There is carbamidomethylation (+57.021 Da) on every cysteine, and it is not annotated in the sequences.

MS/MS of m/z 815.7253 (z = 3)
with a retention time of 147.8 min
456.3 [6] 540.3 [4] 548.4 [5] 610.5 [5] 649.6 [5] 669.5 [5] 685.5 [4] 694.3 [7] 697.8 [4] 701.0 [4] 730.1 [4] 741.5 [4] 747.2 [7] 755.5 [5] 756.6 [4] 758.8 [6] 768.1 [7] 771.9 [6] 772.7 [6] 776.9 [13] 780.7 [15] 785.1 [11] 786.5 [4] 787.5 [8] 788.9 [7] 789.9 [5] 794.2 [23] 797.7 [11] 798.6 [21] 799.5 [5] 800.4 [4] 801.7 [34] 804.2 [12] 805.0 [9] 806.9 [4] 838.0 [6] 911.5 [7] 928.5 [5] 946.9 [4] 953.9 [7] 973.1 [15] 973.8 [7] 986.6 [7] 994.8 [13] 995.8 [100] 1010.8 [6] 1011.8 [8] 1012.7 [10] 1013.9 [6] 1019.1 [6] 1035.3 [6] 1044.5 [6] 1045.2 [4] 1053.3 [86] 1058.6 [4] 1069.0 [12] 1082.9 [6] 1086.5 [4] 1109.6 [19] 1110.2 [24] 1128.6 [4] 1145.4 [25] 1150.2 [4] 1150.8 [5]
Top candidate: [+43.0058]-LALDPSMYRDDLTLEEMVYK - leaning
Measured neutral mass: 2444.154 Da
Assigned peaks: y4 (540.3); y6 (798.6); y6 M+1 (799.5); y13²⁺ (838.0); y7 (911.5); y16²⁺ (995.8); y8 (1012.7); y8 M+1 (1013.9); b17²⁺ (1019.1); y17²⁺ (1053.3); y18²⁺ (1109.6); y19²⁺ (1145.4); b19²⁺ (1150.2)

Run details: Source organism: Bacillus subtilis subsp. subtilis str. 168. The sample: strain: 168 trp+; material: cells; extract: Lys-C digest; method: LTQ Orbitrap Elite, CID. Spectra were acquired by CID fragmentation. Low-resolution MS/MS; allow 0.5 m/z on fragment masses.